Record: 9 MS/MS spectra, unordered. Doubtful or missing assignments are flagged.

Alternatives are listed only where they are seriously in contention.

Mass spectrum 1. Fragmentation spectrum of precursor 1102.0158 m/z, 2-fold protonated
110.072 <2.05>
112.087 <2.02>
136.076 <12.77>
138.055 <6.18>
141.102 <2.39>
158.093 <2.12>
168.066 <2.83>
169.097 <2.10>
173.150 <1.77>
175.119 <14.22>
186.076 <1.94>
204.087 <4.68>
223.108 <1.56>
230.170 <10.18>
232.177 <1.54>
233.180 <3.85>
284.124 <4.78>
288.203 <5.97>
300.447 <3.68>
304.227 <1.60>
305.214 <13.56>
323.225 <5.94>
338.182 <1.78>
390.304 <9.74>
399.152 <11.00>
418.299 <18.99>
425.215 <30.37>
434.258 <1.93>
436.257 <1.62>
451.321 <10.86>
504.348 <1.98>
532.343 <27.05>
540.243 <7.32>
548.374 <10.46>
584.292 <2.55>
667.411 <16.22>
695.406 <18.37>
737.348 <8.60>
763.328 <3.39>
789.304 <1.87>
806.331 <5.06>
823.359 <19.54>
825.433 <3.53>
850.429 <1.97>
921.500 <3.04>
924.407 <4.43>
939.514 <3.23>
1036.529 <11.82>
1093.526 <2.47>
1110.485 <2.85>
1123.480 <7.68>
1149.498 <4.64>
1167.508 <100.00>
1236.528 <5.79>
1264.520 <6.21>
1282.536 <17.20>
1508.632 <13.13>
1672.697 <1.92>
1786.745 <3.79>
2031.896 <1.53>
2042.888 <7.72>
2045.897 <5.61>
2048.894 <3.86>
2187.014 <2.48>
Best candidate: [+304.2071]-LNYPEN[+0.9840]GWTPGEDSYR
Probability: 99%
Close rivals: none in contention
Ions assigned: y1 (175.119); y2 (338.182); y3 (425.215); y4 (540.243); y7 (823.359); y8 (924.407); y9 (1110.485); y10 (1167.508); y11 (1282.536); y13 (1508.632); b1 (418.299); b2 (532.343); b3 (695.406); b5 (921.500); b6 (1036.529); y1-NH3 (158.093); y7-NH3 (806.331); y10-H2O (1149.498); y11-H2O (1264.520); a1 (390.304); a2 (504.348); a3 (667.411); PGE internal (284.124); PEN[+0.9840]G internal (399.152); Imm-R-NH3 (112.087); Imm-Y (136.076); tag ion (305.214)

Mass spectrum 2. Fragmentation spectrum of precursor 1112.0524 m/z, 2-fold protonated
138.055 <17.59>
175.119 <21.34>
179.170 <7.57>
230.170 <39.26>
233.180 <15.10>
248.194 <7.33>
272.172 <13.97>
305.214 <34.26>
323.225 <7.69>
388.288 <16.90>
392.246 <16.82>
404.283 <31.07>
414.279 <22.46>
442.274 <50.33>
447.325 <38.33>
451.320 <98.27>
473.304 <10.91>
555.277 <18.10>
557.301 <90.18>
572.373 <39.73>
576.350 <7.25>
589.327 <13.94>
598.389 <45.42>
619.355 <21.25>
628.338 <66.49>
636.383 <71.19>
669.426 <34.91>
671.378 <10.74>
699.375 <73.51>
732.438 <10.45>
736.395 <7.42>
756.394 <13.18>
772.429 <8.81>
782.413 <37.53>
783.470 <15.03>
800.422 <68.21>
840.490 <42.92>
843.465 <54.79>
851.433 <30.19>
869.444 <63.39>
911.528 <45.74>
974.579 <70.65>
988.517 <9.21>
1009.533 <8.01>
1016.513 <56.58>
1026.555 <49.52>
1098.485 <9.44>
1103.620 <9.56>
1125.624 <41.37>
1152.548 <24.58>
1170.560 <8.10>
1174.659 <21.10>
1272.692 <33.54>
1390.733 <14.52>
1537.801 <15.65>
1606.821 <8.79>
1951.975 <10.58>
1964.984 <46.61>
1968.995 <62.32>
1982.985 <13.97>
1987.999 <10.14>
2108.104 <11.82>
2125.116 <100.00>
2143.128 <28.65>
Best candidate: [+304.2071]-HDAATC[+47.9847]FVDAGNAFK[+304.2071]
Probability: 90%
Close rivals: none in contention
Ions assigned: y1 (451.320); y2 (598.389); y3 (669.426); y4 (783.470); y5 (840.490); y6 (911.528); y7 (1026.555); y8 (1125.624); y9 (1272.692); b1 (442.274); b2 (557.301); b3 (628.338); b4 (699.375); b5 (800.422); b7 (1098.485); y7-NH3 (1009.533); b5-H2O (782.413); a1 (414.279); a4 (671.378); a5 (772.429); tag ion (305.214)

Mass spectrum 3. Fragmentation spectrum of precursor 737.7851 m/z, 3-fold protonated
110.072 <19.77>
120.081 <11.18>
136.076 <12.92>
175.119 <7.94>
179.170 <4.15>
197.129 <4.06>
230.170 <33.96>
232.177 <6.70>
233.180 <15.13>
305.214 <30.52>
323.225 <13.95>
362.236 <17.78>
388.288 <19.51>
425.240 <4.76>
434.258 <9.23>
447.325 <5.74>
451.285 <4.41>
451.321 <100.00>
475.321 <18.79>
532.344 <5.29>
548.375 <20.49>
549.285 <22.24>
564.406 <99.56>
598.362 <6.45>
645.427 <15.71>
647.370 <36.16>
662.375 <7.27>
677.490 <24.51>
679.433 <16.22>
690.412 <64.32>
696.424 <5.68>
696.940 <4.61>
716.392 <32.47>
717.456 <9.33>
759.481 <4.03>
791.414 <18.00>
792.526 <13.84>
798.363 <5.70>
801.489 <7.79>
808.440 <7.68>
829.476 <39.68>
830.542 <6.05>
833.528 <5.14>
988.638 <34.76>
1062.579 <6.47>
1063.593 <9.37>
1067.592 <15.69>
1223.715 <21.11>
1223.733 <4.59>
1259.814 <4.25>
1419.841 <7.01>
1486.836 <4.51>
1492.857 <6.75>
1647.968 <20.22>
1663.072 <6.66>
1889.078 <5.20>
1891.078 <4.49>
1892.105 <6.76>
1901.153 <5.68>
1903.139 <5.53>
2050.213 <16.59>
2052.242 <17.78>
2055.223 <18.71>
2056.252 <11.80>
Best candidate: [+304.2071]-EDLQ[+0.9840]K[+304.2071]PVLDLK[+304.2071]
Probability: 99%
Close rivals: none in contention
Ions assigned: y1 (451.321); y2 (564.406); y3 (679.433); y4 (792.526); y6 (988.638); y9 (1663.072); b1 (434.258); b2 (549.285); b3 (662.375); b4 (791.414); b5 (1223.715); b7 (1419.841); PVLD internal (425.240); tag ion (305.214)

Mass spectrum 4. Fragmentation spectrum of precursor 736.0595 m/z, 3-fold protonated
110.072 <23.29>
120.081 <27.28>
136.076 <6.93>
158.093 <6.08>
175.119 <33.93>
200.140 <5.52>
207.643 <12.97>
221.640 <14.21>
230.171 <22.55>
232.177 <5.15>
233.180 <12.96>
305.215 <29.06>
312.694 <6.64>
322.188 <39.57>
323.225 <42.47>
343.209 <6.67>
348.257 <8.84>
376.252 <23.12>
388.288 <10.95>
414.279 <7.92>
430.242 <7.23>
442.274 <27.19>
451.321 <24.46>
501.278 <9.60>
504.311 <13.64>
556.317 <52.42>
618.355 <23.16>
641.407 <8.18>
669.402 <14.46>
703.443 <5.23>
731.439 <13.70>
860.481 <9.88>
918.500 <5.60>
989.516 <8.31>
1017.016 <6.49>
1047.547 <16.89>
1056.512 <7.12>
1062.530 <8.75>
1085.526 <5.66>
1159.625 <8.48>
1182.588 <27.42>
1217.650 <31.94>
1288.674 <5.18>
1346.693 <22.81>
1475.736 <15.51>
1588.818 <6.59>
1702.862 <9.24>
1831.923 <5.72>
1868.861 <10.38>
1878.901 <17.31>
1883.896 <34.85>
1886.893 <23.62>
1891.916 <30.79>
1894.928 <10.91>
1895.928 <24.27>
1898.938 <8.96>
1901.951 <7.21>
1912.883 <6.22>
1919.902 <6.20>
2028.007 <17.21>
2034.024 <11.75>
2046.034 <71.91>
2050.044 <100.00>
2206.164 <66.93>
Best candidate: no peptide assigned

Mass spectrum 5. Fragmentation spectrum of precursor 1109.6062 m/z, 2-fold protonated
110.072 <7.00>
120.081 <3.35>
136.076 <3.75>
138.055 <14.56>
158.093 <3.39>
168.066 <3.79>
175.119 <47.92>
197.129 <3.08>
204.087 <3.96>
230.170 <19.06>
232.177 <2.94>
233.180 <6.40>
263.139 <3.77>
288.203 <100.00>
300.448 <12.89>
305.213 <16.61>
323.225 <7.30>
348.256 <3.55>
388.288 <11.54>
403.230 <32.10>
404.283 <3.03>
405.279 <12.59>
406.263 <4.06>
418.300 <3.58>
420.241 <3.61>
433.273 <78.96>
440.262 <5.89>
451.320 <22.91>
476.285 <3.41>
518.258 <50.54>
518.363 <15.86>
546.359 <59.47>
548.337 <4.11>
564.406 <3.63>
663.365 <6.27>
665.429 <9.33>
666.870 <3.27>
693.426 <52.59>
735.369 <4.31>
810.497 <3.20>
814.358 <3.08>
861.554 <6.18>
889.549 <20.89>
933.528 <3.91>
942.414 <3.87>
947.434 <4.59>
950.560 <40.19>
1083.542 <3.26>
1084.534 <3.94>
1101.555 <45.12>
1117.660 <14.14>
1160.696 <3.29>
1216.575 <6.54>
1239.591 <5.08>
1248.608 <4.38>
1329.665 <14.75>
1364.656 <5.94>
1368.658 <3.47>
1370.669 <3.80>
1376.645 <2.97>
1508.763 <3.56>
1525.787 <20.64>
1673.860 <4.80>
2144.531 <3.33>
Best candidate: [+304.2071]-QIFPVLDC[+47.9847]K[+304.2071]DDLR
Probability: 90%
Close rivals: none in contention
Ions assigned: y1 (175.119); y2 (288.203); y3 (403.230); y4 (518.258); y5 (950.560); y6 (1101.555); y7 (1216.575); y8 (1329.665); y10 (1525.787); b1 (433.273); b2 (546.359); b3 (693.426); b5 (889.549); b7 (1117.660); y1-NH3 (158.093); y5-NH3 (933.528); y6-H2O (1083.542); y6-NH3 (1084.534); y10-NH3 (1508.763); a1 (405.279); a2 (518.363); a3 (665.429); a5 (861.554); PV internal (197.129); K[+304.2071]D internal (548.337); K[+304.2071]DD internal (663.365); DC[+47.9847]K[+304.2071]D internal (814.358); Imm-F (120.081); tag ion (305.213)

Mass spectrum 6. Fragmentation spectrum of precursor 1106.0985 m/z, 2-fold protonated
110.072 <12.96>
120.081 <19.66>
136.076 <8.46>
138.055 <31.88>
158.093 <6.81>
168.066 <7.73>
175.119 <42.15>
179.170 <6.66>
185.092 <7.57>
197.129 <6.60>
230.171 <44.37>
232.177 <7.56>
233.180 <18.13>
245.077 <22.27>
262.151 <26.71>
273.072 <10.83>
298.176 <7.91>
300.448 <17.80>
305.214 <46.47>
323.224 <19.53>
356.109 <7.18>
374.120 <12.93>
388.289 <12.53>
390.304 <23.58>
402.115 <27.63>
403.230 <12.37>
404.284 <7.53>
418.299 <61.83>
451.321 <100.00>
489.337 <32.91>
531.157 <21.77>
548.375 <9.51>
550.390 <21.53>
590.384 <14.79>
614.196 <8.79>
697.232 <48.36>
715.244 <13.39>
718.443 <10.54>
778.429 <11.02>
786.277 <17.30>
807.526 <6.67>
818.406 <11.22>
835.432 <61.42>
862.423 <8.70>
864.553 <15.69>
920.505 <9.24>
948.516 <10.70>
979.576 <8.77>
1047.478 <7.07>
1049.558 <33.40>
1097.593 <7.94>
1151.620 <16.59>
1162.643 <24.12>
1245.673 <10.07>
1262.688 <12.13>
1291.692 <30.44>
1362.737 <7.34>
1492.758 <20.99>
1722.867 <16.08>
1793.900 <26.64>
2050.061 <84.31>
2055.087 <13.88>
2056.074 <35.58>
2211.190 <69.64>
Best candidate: [+304.2071]-LATQSN[+0.9840]EITIPVTFESR
Probability: 90%
Close rivals: [+304.2071]-LATQ[+0.9840]SNEITIPVTFESR (5%)
Ions assigned (first sequence): y1 (175.119); y2 (262.151); y7 (835.432); y8 (948.516); y11 (1291.692); y15 (1722.867); y16 (1793.900); b1 (418.299); b2 (489.337); b3 (590.384); b4 (718.443); b6 (920.505); y1-NH3 (158.093); y7-NH3 (818.406); b9-H2O (1245.673); a1 (390.304); precursor-NH3^2 (1097.593); precursor (2211.190); PVT internal (298.176); Imm-F (120.081); tag ion (305.214)

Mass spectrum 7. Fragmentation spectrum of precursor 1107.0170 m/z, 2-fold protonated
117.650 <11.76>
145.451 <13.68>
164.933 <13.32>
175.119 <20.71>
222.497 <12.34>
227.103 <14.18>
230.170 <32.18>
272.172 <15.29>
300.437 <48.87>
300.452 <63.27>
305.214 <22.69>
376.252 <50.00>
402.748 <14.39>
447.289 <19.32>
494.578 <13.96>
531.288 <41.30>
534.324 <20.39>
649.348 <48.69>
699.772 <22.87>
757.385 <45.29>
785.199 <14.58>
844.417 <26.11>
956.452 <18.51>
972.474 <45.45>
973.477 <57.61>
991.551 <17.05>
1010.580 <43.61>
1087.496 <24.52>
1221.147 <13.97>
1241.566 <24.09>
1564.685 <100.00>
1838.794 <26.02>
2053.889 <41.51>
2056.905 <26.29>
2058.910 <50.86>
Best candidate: [+304.2071]-AASDGQYEN[+0.9840]QSPEATSPR
Probability: 99%
Close rivals: none in contention
Ions assigned: y1 (175.119); y2 (272.172); y5 (531.288); y7 (757.385); y8 (844.417); y9 (972.474); y10 (1087.496); y14 (1564.685); b1 (376.252); b2 (447.289); b3 (534.324); b4 (649.348); b9 (1241.566); PE internal (227.103); tag ion (305.214)

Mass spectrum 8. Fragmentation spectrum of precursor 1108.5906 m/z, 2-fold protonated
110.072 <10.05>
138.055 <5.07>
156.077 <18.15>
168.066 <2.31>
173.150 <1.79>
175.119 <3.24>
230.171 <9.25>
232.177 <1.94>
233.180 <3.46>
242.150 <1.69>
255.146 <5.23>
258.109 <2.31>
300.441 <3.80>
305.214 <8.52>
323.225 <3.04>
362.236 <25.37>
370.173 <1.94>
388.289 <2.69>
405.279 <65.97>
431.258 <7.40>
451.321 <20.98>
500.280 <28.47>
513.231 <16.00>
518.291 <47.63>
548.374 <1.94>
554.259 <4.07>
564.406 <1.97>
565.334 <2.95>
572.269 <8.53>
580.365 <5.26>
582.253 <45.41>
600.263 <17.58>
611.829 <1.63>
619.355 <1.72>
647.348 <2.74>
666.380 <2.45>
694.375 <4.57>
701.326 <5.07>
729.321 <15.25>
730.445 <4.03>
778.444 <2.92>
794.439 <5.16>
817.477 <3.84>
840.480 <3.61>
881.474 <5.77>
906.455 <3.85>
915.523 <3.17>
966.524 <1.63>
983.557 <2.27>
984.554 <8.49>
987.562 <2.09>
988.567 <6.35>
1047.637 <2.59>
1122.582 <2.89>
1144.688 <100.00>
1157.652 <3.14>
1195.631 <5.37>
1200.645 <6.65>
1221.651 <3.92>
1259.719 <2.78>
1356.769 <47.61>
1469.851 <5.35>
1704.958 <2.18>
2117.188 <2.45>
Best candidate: [+304.2071]-TM[+15.9949]IQSPSGVILQEAADVH
Probability: 60%
Close rivals: none in contention
Ions assigned: y1 (156.077); y2 (255.146); y3 (370.173); b3 (666.380); b4 (794.439); b5 (881.474); b8 (1122.582); b9 (1221.651); b4-CH4SO (730.445); b5-CH4SO (817.477); b9-CH4SO (1157.652); Imm-H (110.072); tag ion (305.214)

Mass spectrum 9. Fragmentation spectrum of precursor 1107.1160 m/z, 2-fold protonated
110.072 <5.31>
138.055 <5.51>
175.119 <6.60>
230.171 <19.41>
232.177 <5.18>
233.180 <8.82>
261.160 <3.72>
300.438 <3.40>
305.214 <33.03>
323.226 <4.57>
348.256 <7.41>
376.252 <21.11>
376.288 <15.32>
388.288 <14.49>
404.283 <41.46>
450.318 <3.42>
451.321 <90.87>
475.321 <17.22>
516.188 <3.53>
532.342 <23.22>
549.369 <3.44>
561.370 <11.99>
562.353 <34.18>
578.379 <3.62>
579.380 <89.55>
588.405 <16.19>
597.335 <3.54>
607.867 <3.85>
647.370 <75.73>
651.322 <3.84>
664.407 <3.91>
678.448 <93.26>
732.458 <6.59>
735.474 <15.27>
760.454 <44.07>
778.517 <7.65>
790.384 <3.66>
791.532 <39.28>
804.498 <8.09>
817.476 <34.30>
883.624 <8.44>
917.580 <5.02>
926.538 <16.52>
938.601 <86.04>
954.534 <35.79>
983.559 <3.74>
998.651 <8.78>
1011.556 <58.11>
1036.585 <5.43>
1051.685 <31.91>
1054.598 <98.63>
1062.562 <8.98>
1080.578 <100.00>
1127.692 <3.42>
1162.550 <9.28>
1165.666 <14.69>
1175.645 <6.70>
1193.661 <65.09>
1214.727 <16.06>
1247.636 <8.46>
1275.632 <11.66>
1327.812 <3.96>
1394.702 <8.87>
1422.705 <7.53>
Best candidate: [+304.2071]-VQDLGHGC[+47.9847]IFLVQK[+304.2071]
Probability: 90%
Close rivals: none in contention
Ions assigned: y1 (451.321); y2 (579.380); y3 (678.448); y4 (791.532); y5 (938.601); y6 (1051.685); b1 (404.283); b2 (532.342); b3 (647.370); b4 (760.454); b5 (817.476); b6 (954.534); b7 (1011.556); b8 (1162.550); b9 (1275.632); b10 (1422.705); y2-H2O (561.370); y2-NH3 (562.353); a1 (376.288); a4 (732.458); a6 (926.538); a7 (983.559); a9 (1247.636); a10 (1394.702); IF internal (261.160); Imm-H (110.072); tag ion (305.214)

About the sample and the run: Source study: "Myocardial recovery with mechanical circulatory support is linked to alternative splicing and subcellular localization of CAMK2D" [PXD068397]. Sampled organism(s): Homo sapiens. Proteolytic enzyme: trypsin. MS/MS acquired on Q Exactive HF-X. Multiply charged fragments may be listed at their singly charged m/z, since the data were charge-deconvoluted.